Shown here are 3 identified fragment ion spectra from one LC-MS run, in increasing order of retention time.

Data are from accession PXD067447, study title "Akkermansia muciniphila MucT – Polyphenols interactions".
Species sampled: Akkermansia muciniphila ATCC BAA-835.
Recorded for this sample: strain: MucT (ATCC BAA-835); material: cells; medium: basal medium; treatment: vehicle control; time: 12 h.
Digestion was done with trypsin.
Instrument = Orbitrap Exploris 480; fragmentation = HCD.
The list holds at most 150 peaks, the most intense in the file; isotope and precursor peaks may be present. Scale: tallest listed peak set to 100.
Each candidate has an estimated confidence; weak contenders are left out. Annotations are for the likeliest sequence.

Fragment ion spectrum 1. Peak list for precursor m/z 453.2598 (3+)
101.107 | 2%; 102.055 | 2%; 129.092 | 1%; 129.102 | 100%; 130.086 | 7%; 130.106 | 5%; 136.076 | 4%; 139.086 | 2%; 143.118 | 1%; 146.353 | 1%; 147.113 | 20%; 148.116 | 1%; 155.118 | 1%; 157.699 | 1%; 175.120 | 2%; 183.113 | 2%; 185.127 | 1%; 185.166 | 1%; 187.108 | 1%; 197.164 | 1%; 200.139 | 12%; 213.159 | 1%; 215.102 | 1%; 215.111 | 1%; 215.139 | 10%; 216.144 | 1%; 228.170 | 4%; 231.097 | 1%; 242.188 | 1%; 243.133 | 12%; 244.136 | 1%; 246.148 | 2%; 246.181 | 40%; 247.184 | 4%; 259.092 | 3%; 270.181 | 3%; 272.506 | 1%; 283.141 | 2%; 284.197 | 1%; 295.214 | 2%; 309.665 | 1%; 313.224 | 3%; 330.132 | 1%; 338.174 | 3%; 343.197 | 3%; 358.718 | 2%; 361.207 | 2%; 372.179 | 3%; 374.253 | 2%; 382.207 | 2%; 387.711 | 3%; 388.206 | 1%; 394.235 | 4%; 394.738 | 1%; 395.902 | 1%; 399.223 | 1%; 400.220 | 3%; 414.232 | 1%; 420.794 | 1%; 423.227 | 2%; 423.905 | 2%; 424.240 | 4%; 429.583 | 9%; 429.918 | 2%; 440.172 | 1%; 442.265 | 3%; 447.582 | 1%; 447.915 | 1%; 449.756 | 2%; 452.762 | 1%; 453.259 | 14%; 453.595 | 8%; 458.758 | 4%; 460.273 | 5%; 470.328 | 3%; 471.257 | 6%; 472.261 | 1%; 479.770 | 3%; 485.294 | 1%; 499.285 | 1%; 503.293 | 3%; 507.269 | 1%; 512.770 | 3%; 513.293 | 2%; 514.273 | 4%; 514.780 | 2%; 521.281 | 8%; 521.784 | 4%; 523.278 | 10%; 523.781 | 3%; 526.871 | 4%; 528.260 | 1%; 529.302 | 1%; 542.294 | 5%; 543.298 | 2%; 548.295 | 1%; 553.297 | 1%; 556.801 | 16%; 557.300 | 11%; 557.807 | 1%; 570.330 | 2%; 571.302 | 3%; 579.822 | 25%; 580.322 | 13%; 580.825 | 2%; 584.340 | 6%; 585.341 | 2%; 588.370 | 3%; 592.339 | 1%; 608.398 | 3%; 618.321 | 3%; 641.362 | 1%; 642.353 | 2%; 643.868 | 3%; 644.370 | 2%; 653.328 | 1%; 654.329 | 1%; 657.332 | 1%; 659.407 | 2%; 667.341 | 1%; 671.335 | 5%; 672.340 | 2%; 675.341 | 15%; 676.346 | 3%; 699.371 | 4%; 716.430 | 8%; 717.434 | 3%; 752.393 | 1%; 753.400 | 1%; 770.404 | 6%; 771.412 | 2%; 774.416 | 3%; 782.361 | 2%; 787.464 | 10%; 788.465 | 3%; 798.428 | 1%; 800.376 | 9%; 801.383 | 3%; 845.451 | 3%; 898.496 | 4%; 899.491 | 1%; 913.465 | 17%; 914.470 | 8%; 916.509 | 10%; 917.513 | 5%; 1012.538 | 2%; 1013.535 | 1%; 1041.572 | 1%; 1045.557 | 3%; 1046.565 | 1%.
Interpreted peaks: 147.113 is y1 +K, 246.181 is y2 +V, 361.207 is y3 +D, 460.273 is y4 +V, 588.370 is y5 +K, 659.407 is y6 +A, 716.430 is y7 +G, 358.718 is y7++, 787.464 is y8 +A, 394.235 is y8++, 916.509 is y9 +E, 458.758 is y9++, 1045.557 is y10 +E, 523.278 is y10++, 579.822 is y11++ +L, 643.868 is y12++ +K, 429.583 is y12+++, 200.139 is b2 +AK, 313.224 is b3 +L, 442.265 is b4 +E, 571.302 is b5 +E, 699.371 is b7 +AG, 770.404 is b8 +A, 898.496 is b9 +K, 449.756 is b9++, 499.285 is b10++ +V, 556.801 is b11++ +D, 129.102 is y1-H2O, 130.086 is y1-NH3, 228.170 is y2-H2O, 343.197 is y3-H2O, 514.273 is y10-H2O++, 183.113 is b2-NH3, 295.214 is b3-H2O, 553.297 is b5-H2O, 752.393 is b8-H2O, 447.582 is precursor-NH3+++, 453.259 is precursor+++, 187.108 is VD-CO internal, 215.102 is VD internal, 215.139 is LE-CO internal, 231.097 is EE-CO internal, 242.188 is KL internal, 243.133 is LE internal, 259.092 is EE internal, 330.132 is EEA internal, 372.179 is LEE internal, 414.232 is AKVD internal, 101.107 is imm(K), 102.055 is imm(E), 130.106 is y1-H2O M+1, 148.116 is y1 M+1, 216.144 is LE-CO internal M+1, 244.136 is LE internal M+1, 247.184 is y2 M+1, 394.738 is y8++ M+1, 429.918 is y12+++ M+1, 447.915 is precursor-NH3+++ M+1, 453.595 is precursor+++ M+1, 523.781 is y10++ M+1, 557.300 is b11++ M+1, 557.807 is b11++ M+2, 580.322 is y11++ M+1, 580.825 is y11++ M+2, 644.370 is y12++ M+1, 717.434 is y7 M+1, 753.400 is b8-H2O M+1, 771.412 is b8 M+1, 788.465 is y8 M+1, 899.491 is b9 M+1, 917.513 is y9 M+1, 1046.565 is y10 M+1
Proposed peptide: AKLEEAGAKVDVK (confident)
Calculated monoisotopic mass: 1356.7613 Da
Explained intensity: 69%
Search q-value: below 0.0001

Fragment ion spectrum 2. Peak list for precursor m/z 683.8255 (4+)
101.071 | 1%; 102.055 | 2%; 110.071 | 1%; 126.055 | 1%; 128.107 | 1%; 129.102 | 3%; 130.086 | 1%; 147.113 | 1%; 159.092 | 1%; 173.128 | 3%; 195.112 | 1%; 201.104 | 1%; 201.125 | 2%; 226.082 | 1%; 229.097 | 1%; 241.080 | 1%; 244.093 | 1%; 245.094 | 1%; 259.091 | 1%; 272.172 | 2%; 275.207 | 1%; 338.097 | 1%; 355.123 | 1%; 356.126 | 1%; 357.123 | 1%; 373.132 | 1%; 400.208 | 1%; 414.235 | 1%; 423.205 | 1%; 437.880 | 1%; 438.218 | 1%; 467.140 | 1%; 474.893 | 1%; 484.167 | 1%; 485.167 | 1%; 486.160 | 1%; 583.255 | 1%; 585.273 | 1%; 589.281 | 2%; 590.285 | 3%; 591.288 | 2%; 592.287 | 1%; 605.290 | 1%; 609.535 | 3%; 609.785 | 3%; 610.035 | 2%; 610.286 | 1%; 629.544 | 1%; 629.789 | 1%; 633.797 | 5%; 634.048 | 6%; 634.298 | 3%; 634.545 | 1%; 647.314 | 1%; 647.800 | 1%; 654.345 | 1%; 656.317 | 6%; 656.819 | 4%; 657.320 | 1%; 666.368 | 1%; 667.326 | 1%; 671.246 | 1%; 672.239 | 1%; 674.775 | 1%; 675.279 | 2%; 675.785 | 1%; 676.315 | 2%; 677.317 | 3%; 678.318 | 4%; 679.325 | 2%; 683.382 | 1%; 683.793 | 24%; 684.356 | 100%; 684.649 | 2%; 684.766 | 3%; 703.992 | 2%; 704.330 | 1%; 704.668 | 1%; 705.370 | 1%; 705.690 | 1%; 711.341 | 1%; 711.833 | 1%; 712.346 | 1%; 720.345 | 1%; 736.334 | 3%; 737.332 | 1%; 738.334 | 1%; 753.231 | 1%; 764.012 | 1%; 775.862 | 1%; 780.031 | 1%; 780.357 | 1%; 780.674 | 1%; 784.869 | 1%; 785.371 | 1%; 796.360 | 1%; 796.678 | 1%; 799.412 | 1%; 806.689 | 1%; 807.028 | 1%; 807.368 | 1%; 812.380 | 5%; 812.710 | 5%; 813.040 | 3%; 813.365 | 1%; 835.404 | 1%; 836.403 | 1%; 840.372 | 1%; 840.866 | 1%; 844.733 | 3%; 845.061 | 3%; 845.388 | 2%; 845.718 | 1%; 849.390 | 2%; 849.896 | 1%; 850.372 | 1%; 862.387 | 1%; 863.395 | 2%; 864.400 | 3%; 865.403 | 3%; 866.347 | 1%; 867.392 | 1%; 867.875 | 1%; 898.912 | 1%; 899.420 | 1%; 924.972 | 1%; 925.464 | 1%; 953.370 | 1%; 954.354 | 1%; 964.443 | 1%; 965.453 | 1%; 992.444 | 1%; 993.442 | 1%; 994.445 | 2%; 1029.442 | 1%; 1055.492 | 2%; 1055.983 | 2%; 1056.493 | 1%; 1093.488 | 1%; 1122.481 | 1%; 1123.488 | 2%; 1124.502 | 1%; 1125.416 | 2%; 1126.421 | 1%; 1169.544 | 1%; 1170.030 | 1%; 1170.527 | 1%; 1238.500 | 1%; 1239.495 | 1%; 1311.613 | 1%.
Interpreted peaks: 147.113 is y1 +K, 275.207 is y2 +K, 799.412 is y7, 400.208 is y7++, 1029.442 is y9 +DD, 1311.613 is y12 +PGK, 656.317 is y12++, 437.880 is y12+++, 720.345 is y13++ +Q, 784.869 is y14++ +E, 849.390 is y15++ +E, 898.912 is y16++ +V, 1055.492 is y19++ +PSE, 703.992 is y19+++, 1169.544 is y21++ +PM, 780.031 is y21+++, 812.380 is y22+++ +P, 609.535 is y22++++, 844.733 is y23+++ +P, 633.797 is y23++++, 201.125 is b2 +VT, 129.102 is y1-H2O, 130.086 is y1-NH3, 647.314 is y12-H2O++, 647.800 is y12-NH3++, 711.341 is y13-H2O++, 711.833 is y13-NH3++, 775.862 is y14-H2O++, 840.372 is y15-H2O++, 173.128 is a2, 423.205 is PPPM internal, 101.071 is imm(Q), 102.055 is imm(E), 110.071 is imm(H), 438.218 is y12+++ M+1, 609.785 is y22++++ M+1, 610.035 is y22++++ M+2, 610.286 is y22++++ M+3, 634.048 is y23++++ M+1, 634.298 is y23++++ M+2, 634.545 is y23++++ M+3, 656.819 is y12++ M+1, 657.320 is y12++ M+2, 704.330 is y19+++ M+1, 704.668 is y19+++ M+2, 785.371 is y14++ M+1, 812.710 is y22+++ M+1, 813.040 is y22+++ M+2, 840.866 is y15-H2O++ M+1, 845.061 is y23+++ M+1, 845.388 is y23+++ M+2, 845.718 is y23+++ M+3, 849.896 is y15++ M+1, 899.420 is y16++ M+1
Proposed peptide: VTPPPMPSEVEEQPGKDDSGHNEKK (confident)
Calculated monoisotopic mass: 2731.2759 Da
Explained intensity: 29%
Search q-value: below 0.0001

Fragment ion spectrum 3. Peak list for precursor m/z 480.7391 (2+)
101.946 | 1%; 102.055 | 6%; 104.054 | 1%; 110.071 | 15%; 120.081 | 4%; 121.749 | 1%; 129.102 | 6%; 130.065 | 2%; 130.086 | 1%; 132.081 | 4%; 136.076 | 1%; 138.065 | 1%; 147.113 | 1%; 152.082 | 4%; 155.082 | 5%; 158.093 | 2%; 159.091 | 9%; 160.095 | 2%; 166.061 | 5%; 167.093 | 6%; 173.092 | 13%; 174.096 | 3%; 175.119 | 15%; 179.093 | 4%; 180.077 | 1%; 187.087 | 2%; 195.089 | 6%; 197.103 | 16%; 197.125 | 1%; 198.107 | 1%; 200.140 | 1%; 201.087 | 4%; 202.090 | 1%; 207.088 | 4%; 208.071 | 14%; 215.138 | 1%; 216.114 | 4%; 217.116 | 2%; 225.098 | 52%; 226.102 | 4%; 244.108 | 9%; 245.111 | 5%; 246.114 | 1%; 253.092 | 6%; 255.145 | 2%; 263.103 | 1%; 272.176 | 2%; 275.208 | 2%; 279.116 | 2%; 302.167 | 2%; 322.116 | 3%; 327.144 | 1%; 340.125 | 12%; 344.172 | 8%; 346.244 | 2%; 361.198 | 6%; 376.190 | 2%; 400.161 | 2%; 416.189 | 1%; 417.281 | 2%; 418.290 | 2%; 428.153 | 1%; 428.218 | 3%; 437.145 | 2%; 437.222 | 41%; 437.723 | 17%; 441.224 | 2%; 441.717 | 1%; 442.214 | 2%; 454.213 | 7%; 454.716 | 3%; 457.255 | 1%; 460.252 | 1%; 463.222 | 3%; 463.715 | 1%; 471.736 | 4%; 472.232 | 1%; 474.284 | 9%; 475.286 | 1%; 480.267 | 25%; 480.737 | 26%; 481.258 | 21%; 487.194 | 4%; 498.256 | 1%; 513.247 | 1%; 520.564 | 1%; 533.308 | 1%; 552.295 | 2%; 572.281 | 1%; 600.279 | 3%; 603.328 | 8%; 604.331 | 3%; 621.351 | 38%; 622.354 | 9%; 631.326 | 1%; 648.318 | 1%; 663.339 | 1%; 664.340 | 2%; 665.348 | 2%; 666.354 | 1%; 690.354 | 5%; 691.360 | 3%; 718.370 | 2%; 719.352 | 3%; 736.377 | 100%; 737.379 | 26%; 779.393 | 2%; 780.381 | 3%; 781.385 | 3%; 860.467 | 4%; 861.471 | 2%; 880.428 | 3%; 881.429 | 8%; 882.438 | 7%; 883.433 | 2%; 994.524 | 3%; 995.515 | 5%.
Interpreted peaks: 175.119 is y1 +R, 361.198 is y2 +W, 474.284 is y3 +L, 621.351 is y4 +F, 736.377 is y5 +D, 437.222 is y6++ +H, 225.098 is b2 +SH, 340.125 is b3 +D, 487.194 is b4 +F, 600.279 is b5 +L, 158.093 is y1-NH3, 344.172 is y2-NH3, 457.255 is y3-NH3, 718.370 is y5-H2O, 719.352 is y5-NH3, 428.218 is y6-H2O++, 207.088 is b2-H2O, 322.116 is b3-H2O, 197.103 is a2, 572.281 is a5, 471.736 is precursor-H2O++, 480.737 is precursor++, 253.092 is HD internal, 263.103 is DF internal, 376.190 is DFL internal, 400.161 is HDF internal, 513.247 is HDFL internal, 110.071 is imm(H), 120.081 is imm(F), 159.091 is imm(W), 160.095 is imm(W) M+1, 198.107 is a2 M+1, 226.102 is b2 M+1, 437.723 is y6++ M+1, 475.286 is y3 M+1, 622.354 is y4 M+1, 737.379 is y5 M+1
Proposed peptide: SHDFLWR (confident)
Calculated monoisotopic mass: 959.4613 Da
Explained intensity: 61%
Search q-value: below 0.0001